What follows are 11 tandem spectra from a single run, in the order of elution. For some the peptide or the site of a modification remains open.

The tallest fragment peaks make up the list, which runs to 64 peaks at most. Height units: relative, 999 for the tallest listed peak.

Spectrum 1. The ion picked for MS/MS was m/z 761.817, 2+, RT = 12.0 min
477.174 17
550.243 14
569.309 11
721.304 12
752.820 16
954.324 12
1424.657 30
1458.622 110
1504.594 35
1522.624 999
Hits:
#1 SIRPDNM[Oxidation]SEY[Phospho]SK (0.45)
#2 SIRPDNM[Oxidation]SEYS[Phospho]K (0.10)
#3 another sequence or form (0.45)
Matched peaks (first sequence):
477.174 17 y(3)
550.243 14 ?
569.309 11 b(5)
721.304 12 ?
752.820 16 parent-H2O(2+)
954.324 12 y(7)
1424.657 30 ?
1458.622 110 ?
1504.594 35 ?
1522.624 999 parent

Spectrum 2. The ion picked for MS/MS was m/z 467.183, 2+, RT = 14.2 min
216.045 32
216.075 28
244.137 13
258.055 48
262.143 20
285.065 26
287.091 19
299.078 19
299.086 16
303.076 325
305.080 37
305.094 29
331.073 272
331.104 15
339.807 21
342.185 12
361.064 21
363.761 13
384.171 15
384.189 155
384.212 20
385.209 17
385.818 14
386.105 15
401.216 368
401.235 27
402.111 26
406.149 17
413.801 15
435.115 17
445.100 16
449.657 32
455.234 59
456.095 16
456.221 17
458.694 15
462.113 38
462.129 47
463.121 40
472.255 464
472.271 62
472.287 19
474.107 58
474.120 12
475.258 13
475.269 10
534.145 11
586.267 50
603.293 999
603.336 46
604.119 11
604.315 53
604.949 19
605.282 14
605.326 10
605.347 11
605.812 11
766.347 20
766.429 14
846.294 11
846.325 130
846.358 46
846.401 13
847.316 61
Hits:
#1 SY[Phospho]MAPER (0.95)
Molecular formula: C36H57N10O15PS
Taxon: Homo sapiens
Residues the ladder does not order: P5-R7
Matched peaks:
216.045 32 imm. Y(ph)
216.075 28 ?
244.137 13 ?
258.055 48 ?
262.143 20 ?
285.065 26 ?
287.091 19 ?
299.078 19 ?
299.086 16 ?
303.076 325 a(2)
305.080 37 ?
305.094 29 ?
331.073 272 b(2)
331.104 15 ?
339.807 21 ?
342.185 12 ?
361.064 21 ?
363.761 13 ?
384.171 15 ?
384.189 155 y(3)-NH3
384.212 20 ?
385.209 17 ?
385.818 14 ?
386.105 15 ?
401.216 368 y(3)
401.235 27 ?
402.111 26 ?
406.149 17 ?
413.801 15 ?
435.115 17 ?
445.100 16 ?
449.657 32 ?
455.234 59 y(4)-NH3
456.095 16 ?
456.221 17 ?
458.694 15 ?
462.113 38 b(3)
462.129 47 ?
463.121 40 ?
472.255 464 y(4)
472.271 62 ?
472.287 19 ?
474.107 58 ?
474.120 12 ?
475.258 13 ?
475.269 10 ?
534.145 11 ?
586.267 50 y(5)-NH3
603.293 999 y(5)
603.336 46 ?
604.119 11 ?
604.315 53 ?
604.949 19 ?
605.282 14 ?
605.326 10 ?
605.347 11 ?
605.812 11 ?
766.347 20 ?
766.429 14 ?
846.294 11 ?
846.325 130 y(6)
846.358 46 ?
846.401 13 ?
847.316 61 ?

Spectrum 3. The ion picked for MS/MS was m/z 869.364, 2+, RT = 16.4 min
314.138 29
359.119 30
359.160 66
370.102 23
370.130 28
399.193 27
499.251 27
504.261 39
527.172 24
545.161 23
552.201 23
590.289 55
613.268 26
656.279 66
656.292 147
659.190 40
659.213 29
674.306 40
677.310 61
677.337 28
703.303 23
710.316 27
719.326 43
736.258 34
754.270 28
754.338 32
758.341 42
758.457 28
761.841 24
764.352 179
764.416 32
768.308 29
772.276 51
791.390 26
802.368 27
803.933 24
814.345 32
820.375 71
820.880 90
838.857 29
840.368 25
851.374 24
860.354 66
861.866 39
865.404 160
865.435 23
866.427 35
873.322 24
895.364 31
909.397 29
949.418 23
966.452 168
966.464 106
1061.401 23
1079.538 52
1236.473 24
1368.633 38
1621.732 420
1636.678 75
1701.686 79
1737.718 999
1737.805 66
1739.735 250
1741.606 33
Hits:
#1 TTS[Phospho]SSDLTTSSSSSGPR (0.70)
#2 TTSS[Phospho]SDLTTSSSSSGPR (0.15)
Taxon: Homo sapiens
Matched peaks (first sequence):
314.138 29 ?
359.119 30 ?
359.160 66 b(4)-H3PO4
370.102 23 b(3)
370.130 28 ?
399.193 27 y(4)-NH3
499.251 27 ?
504.261 39 ?
527.172 24 ?
545.161 23 ?
552.201 23 ?
590.289 55 y(6)
613.268 26 ?
656.279 66 ?
656.292 147 ?
659.190 40 b(6)
659.213 29 ?
674.306 40 b(7)-H3PO4
677.310 61 y(7)
677.337 28 ?
703.303 23 ?
710.316 27 ?
719.326 43 y(15)-H3PO4(2+)
736.258 34 ?
754.270 28 b(7)-H2O
754.338 32 ?
758.341 42 ?
758.457 28 ?
761.841 24 ?
764.352 179 y(8)
764.416 32 ?
768.308 29 y(15)(2+)
772.276 51 b(7)
791.390 26 ?
802.368 27 ?
803.933 24 ?
814.345 32 ?
820.375 71 parent-H3PO4(2+)
820.880 90 parent-H3PO4(2+) iso1
838.857 29 ?
840.368 25 ?
851.374 24 ?
860.354 66 parent-H2O(2+)
861.866 39 ?
865.404 160 y(9)
865.435 23 ?
866.427 35 ?
873.322 24 b(8)
895.364 31 ?
909.397 29 ?
949.418 23 y(10)-NH3
966.452 168 y(10)
966.464 106 ?
1061.401 23 b(10)
1079.538 52 y(11)
1236.473 24 ?
1368.633 38 y(14)
1621.732 420 ?
1636.678 75 y(16)
1701.686 79 ?
1737.718 999 parent
1737.805 66 ?
1739.735 250 ?
1741.606 33 ?

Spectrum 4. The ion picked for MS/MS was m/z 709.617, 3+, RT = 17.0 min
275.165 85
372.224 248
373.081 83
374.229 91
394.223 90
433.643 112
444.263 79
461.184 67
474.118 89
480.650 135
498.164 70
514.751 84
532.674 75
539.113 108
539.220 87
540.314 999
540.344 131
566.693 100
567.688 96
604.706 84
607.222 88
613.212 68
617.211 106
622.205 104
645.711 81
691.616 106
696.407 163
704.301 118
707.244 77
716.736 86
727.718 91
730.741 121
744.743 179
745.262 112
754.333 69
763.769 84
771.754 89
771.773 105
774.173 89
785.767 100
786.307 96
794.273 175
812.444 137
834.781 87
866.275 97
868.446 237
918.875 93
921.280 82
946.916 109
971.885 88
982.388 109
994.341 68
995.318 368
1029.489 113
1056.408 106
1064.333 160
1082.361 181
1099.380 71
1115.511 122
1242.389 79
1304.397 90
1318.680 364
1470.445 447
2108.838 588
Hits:
#1 QGSEHTY[Phospho]ESC[Carbamidomethyl]GDGVPAPQK (0.85)
#2 another sequence or form (0.15)
Molecular formula: C84H128N25O36PS
Taxon: Homo sapiens
Residues the ladder does not order: Q1-H5, T6-E8, G11-D12, P15-A16, P17-K19
Matched peaks:
275.165 85 ?
372.224 248 y(3)
373.081 83 internal-Y[Phospho]E
374.229 91 ?
394.223 90 ?
433.643 112 b(7)-NH3(2+)
444.263 79 ?
461.184 67 ?
474.118 89 ?
480.650 135 ?
498.164 70 b(8)-NH3(2+)
514.751 84 y(10)(2+)
532.674 75 ?
539.113 108 ?
539.220 87 b(5)
540.314 999 y(5)
540.344 131 ?
566.693 100 ?
567.688 96 ?
604.706 84 ?
607.222 88 ?
613.212 68 ?
617.211 106 ?
622.205 104 ?
645.711 81 ?
691.616 106 ?
696.407 163 y(7)
704.301 118 ?
707.244 77 ?
716.736 86 ?
727.718 91 ?
730.741 121 ?
744.743 179 b(13)(2+)
745.262 112 ?
754.333 69 ?
763.769 84 ?
771.754 89 ?
771.773 105 ?
774.173 89 ?
785.767 100 b(14)-NH3(2+)
786.307 96 y(14)-NH3(2+)
794.273 175 b(14)(2+)
812.444 137 ?
834.781 87 ?
866.275 97 b(7)-NH3
868.446 237 y(9)
918.875 93 y(16)-H2O(2+)
921.280 82 ?
946.916 109 ?
971.885 88 ?
982.388 109 ?
994.341 68 b(8)-H2O
995.318 368 b(8)-NH3
1029.489 113 ?
1056.408 106 ?
1064.333 160 ?
1082.361 181 b(9)-NH3
1099.380 71 b(9)
1115.511 122 y(11)
1242.389 79 b(10)-NH3
1304.397 90 ?
1318.680 364 ?
1470.445 447 b(13)-H2O
2108.838 588 ?

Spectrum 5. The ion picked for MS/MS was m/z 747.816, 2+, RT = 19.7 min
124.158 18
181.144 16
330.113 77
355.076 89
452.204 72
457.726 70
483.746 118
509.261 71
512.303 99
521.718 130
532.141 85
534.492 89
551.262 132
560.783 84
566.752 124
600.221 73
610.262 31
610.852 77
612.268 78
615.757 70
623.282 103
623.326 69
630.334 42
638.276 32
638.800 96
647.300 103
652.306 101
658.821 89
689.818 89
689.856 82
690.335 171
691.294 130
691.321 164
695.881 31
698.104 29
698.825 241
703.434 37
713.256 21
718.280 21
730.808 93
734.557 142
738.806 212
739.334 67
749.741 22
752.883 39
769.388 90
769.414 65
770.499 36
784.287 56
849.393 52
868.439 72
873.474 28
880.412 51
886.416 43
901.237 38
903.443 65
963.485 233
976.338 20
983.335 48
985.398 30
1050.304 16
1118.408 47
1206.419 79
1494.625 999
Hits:
#1 NY[Phospho]SSPPPC[Carbamidomethyl]HLSR (0.80)
#2 NYSS[Phospho]PPPC[Carbamidomethyl]HLSR (0.10)
Taxon: Homo sapiens
Matched peaks (first sequence):
124.158 18 ?
181.144 16 ?
330.113 77 ?
355.076 89 ?
452.204 72 ?
457.726 70 ?
483.746 118 ?
509.261 71 ?
512.303 99 y(4)
521.718 130 ?
532.141 85 b(4)
534.492 89 ?
551.262 132 ?
560.783 84 ?
566.752 124 ?
600.221 73 ?
610.262 31 ?
610.852 77 ?
612.268 78 ?
615.757 70 ?
623.282 103 ?
623.326 69 ?
630.334 42 ?
638.276 32 ?
638.800 96 ?
647.300 103 ?
652.306 101 ?
658.821 89 ?
689.818 89 ?
689.856 82 ?
690.335 171 ?
691.294 130 ?
691.321 164 ?
695.881 31 ?
698.104 29 ?
698.825 241 parent-H3PO4(2+)
703.434 37 ?
713.256 21 ?
718.280 21 ?
730.808 93 ?
734.557 142 ?
738.806 212 parent-H2O(2+)
739.334 67 ?
749.741 22 ?
752.883 39 ?
769.388 90 y(6)
769.414 65 ?
770.499 36 ?
784.287 56 ?
849.393 52 y(7)-NH3
868.439 72 ?
873.474 28 ?
880.412 51 ?
886.416 43 ?
901.237 38 ?
903.443 65 ?
963.485 233 y(8)
976.338 20 ?
983.335 48 b(8)
985.398 30 ?
1050.304 16 ?
1118.408 47 ?
1206.419 79 ?
1494.625 999 parent

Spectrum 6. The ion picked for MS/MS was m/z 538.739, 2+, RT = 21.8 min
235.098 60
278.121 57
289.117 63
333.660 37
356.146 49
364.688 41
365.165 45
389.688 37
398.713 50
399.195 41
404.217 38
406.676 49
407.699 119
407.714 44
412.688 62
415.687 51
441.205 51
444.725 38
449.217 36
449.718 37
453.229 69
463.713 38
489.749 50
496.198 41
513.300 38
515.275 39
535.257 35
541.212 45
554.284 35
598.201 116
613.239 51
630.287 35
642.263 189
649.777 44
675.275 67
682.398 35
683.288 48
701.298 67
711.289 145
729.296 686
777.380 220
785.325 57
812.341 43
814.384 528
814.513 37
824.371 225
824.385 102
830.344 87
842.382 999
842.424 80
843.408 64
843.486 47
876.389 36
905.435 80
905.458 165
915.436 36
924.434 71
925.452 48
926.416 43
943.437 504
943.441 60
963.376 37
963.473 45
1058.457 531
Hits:
#1 NSSIIGDY[Phospho]K (0.85)
#2 another sequence or form (0.15)
Molecular formula: C43H70N11O19P
Taxon: Homo sapiens
Residues the ladder does not order: N1-S3, G6-K9
Matched peaks:
235.098 60 ?
278.121 57 ?
289.117 63 b(3)
333.660 37 ?
356.146 49 ?
364.688 41 ?
365.165 45 ?
389.688 37 ?
398.713 50 ?
399.195 41 ?
404.217 38 ?
406.676 49 ?
407.699 119 ?
407.714 44 ?
412.688 62 ?
415.687 51 ?
441.205 51 ?
444.725 38 ?
449.217 36 ?
449.718 37 ?
453.229 69 ?
463.713 38 ?
489.749 50 parent-H3PO4(2+)
496.198 41 ?
513.300 38 ?
515.275 39 b(5)
535.257 35 ?
541.212 45 ?
554.284 35 b(6)-H2O
598.201 116 ?
613.239 51 ?
630.287 35 ?
642.263 189 ?
649.777 44 ?
675.275 67 y(5)
682.398 35 ?
683.288 48 ?
701.298 67 ?
711.289 145 ?
729.296 686 ?
777.380 220 ?
785.325 57 ?
812.341 43 ?
814.384 528 ?
814.513 37 ?
824.371 225 ?
824.385 102 ?
830.344 87 ?
842.382 999 ?
842.424 80 ?
843.408 64 ?
843.486 47 ?
876.389 36 ?
905.435 80 ?
905.458 165 ?
915.436 36 ?
924.434 71 ?
925.452 48 ?
926.416 43 ?
943.437 504 ?
943.441 60 ?
963.376 37 ?
963.473 45 ?
1058.457 531 ?

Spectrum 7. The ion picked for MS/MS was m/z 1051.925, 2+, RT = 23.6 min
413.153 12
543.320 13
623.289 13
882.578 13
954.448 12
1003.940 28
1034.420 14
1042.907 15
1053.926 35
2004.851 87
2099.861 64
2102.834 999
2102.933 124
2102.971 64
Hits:
#1 [Acetyl]-AAGGDHGS[Phospho]PDSYRS[Phospho]PLASR (0.10)
#2 [Acetyl]-AAGGDHGS[Phospho]PDSYRSPLAS[Phospho]R (0.10)
#3 [Acetyl]-AAGGDHGSPDSYRS[Phospho]PLAS[Phospho]R (0.10)
#4 [Acetyl]-AAGGDHGSPDSY[Phospho]RSPLAS[Phospho]R (0.10)
#5 another sequence or form (0.60)
Matched peaks (first sequence):
413.153 12 ?
543.320 13 y(5)
623.289 13 ?
882.578 13 ?
954.448 12 ?
1003.940 28 ?
1034.420 14 ?
1042.907 15 parent-H2O(2+)
1053.926 35 ?
2004.851 87 ?
2099.861 64 ?
2102.834 999 parent
2102.933 124 ?
2102.971 64 ?

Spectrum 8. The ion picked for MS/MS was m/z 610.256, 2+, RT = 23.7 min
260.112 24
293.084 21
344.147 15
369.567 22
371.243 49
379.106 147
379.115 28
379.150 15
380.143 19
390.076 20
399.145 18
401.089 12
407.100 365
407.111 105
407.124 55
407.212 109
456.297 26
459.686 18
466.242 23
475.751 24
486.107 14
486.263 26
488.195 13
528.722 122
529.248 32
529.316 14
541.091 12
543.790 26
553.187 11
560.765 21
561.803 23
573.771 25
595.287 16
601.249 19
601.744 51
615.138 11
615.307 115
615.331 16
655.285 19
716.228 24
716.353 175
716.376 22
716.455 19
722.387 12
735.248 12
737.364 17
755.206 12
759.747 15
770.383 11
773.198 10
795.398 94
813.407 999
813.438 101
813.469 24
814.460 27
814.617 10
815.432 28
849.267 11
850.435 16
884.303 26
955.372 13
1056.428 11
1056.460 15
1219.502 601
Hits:
#1 YY[Phospho]PTEDVPR (0.98)
Molecular formula: C52H75N12O20P
Taxon: Homo sapiens
Residues the ladder does not order: V7-R9
Matched peaks:
260.112 24 ?
293.084 21 ?
344.147 15 ?
369.567 22 ?
371.243 49 y(3)
379.106 147 a(2)
379.115 28 ?
379.150 15 ?
380.143 19 ?
390.076 20 ?
399.145 18 ?
401.089 12 ?
407.100 365 b(2)
407.111 105 ?
407.124 55 ?
407.212 109 y(7)(2+)
456.297 26 ?
459.686 18 ?
466.242 23 ?
475.751 24 ?
486.107 14 ?
486.263 26 y(4)
488.195 13 ?
528.722 122 y(8)(2+)
529.248 32 ?
529.316 14 ?
541.091 12 ?
543.790 26 ?
553.187 11 ?
560.765 21 ?
561.803 23 ?
573.771 25 ?
595.287 16 ?
601.249 19 parent-H2O(2+)
601.744 51 parent-NH3(2+)
615.138 11 ?
615.307 115 y(5)
615.331 16 ?
655.285 19 ?
716.228 24 b(5)-H2O
716.353 175 y(6)
716.376 22 ?
716.455 19 ?
722.387 12 ?
735.248 12 ?
737.364 17 ?
755.206 12 ?
759.747 15 ?
770.383 11 ?
773.198 10 ?
795.398 94 y(7)-H2O
813.407 999 y(7)
813.438 101 ?
813.469 24 ?
814.460 27 ?
814.617 10 ?
815.432 28 ?
849.267 11 b(6)
850.435 16 ?
884.303 26 ?
955.372 13 ?
1056.428 11 y(8)
1056.460 15 ?
1219.502 601 parent

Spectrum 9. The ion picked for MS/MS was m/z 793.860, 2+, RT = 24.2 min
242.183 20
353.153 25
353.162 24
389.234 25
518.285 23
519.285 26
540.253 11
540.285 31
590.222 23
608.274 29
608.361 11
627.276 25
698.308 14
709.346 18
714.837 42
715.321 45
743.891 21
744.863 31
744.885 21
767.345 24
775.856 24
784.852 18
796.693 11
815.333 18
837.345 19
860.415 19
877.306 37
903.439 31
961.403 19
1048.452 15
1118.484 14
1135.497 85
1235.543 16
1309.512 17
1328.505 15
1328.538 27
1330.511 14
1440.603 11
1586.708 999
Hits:
#1 GTGHVSSTY[Phospho]VEELK (0.80)
#2 GTGHVSS[Phospho]TYVEELK (0.10)
#3 GTGHVSST[Phospho]YVEELK (0.05)
Taxon: Homo sapiens
Matched peaks (first sequence):
242.183 20 ?
353.153 25 b(4)
353.162 24 ?
389.234 25 y(3)
518.285 23 y(4)
519.285 26 ?
540.253 11 ?
540.285 31 ?
590.222 23 ?
608.274 29 b(7)-H2O
608.361 11 ?
627.276 25 ?
698.308 14 ?
709.346 18 ?
714.837 42 y(12)(2+)
715.321 45 ?
743.891 21 ?
744.863 31 parent-H3PO4(2+)
744.885 21 ?
767.345 24 ?
775.856 24 ?
784.852 18 parent-H2O(2+)
796.693 11 ?
815.333 18 ?
837.345 19 ?
860.415 19 ?
877.306 37 ?
903.439 31 ?
961.403 19 ?
1048.452 15 y(8)
1118.484 14 y(9)-NH3
1135.497 85 y(9)
1235.543 16 ?
1309.512 17 b(12)-H2O
1328.505 15 ?
1328.538 27 ?
1330.511 14 ?
1440.603 11 b(13)
1586.708 999 parent

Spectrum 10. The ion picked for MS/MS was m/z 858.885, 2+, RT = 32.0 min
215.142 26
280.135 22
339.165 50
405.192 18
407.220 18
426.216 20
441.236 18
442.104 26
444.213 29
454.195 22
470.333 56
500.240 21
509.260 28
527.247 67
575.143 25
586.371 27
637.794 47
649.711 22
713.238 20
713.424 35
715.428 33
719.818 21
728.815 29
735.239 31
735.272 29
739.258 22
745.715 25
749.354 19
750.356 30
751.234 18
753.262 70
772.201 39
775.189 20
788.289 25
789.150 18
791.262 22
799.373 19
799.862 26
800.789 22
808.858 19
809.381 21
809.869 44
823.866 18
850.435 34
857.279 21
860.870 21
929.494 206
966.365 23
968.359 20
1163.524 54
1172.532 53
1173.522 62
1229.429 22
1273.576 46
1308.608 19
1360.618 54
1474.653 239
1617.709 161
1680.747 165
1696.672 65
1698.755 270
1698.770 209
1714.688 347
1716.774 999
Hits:
#1 ELNSTY[Phospho]SEQDPLLK (0.99)
Molecular formula: C71H114N17O30P
Taxon: Homo sapiens
Residues the ladder does not order: E1-L2, S7-E8, Q9-D10, P11-K14
Matched peaks:
215.142 26 a(2)
280.135 22 ?
339.165 50 b(3)-H2O
405.192 18 ?
407.220 18 ?
426.216 20 ?
441.236 18 ?
442.104 26 ?
444.213 29 b(4)
454.195 22 ?
470.333 56 y(4)
500.240 21 ?
509.260 28 ?
527.247 67 b(5)-H2O
575.143 25 ?
586.371 27 ?
637.794 47 ?
649.711 22 ?
713.238 20 ?
713.424 35 y(6)
715.428 33 ?
719.818 21 ?
728.815 29 y(12)-H2O(2+)
735.239 31 ?
735.272 29 ?
739.258 22 ?
745.715 25 ?
749.354 19 ?
750.356 30 ?
751.234 18 ?
753.262 70 ?
772.201 39 ?
775.189 20 ?
788.289 25 b(6)
789.150 18 ?
791.262 22 ?
799.373 19 ?
799.862 26 ?
800.789 22 ?
808.858 19 ?
809.381 21 ?
809.869 44 ?
823.866 18 ?
850.435 34 ?
857.279 21 ?
860.870 21 ?
929.494 206 y(8)
966.365 23 ?
968.359 20 ?
1163.524 54 ?
1172.532 53 y(9)
1173.522 62 ?
1229.429 22 b(10)-H2O
1273.576 46 y(10)
1308.608 19 ?
1360.618 54 y(11)
1474.653 239 y(12)
1617.709 161 ?
1680.747 165 ?
1696.672 65 ?
1698.755 270 ?
1698.770 209 ?
1714.688 347 ?
1716.774 999 parent

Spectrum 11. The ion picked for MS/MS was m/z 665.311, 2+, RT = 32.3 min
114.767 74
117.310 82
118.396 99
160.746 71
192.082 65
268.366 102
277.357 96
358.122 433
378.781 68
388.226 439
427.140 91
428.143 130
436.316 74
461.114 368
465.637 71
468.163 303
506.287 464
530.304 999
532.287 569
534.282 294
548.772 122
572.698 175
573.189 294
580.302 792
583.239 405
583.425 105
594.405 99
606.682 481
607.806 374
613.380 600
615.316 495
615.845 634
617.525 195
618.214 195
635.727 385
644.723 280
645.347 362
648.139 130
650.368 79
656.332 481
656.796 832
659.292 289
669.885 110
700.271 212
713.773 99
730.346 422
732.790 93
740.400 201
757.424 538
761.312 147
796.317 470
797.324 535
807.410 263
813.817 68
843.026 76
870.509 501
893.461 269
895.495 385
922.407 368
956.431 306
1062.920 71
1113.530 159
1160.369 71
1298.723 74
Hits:
#1 SEY[Phospho]LLNQNLR (0.85)
#2 another sequence or form (0.15)
Molecular formula: C54H89N16O21P
Taxon: Homo sapiens
Residues the ladder does not order: S1-E2, L5-N6, Q7-R10
Matched peaks:
114.767 74 ?
117.310 82 ?
118.396 99 ?
160.746 71 ?
192.082 65 ?
268.366 102 ?
277.357 96 ?
358.122 433 ?
378.781 68 ?
388.226 439 ?
427.140 91 ?
428.143 130 ?
436.316 74 ?
461.114 368 ?
465.637 71 ?
468.163 303 ?
506.287 464 ?
530.304 999 y(4)
532.287 569 ?
534.282 294 ?
548.772 122 ?
572.698 175 ?
573.189 294 b(4)
580.302 792 ?
583.239 405 ?
583.425 105 ?
594.405 99 ?
606.682 481 ?
607.806 374 ?
613.380 600 ?
615.316 495 ?
615.845 634 ?
617.525 195 ?
618.214 195 ?
635.727 385 ?
644.723 280 ?
645.347 362 ?
648.139 130 ?
650.368 79 ?
656.332 481 ?
656.796 832 parent-NH3(2+)
659.292 289 ?
669.885 110 ?
700.271 212 ?
713.773 99 ?
730.346 422 ?
732.790 93 ?
740.400 201 y(6)-NH3
757.424 538 y(6)
761.312 147 ?
796.317 470 ?
797.324 535 ?
807.410 263 ?
813.817 68 ?
843.026 76 ?
870.509 501 y(7)
893.461 269 ?
895.495 385 ?
922.407 368 ?
956.431 306 ?
1062.920 71 ?
1113.530 159 y(8)
1160.369 71 ?
1298.723 74 ?

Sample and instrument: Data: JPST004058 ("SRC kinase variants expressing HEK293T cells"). The analysed material came from Homo sapiens. Conditions of this sample: strain: HEK293T; material: cell lysate; extract: TiO2 phosphopeptide enrichment. The digestion used trypsin.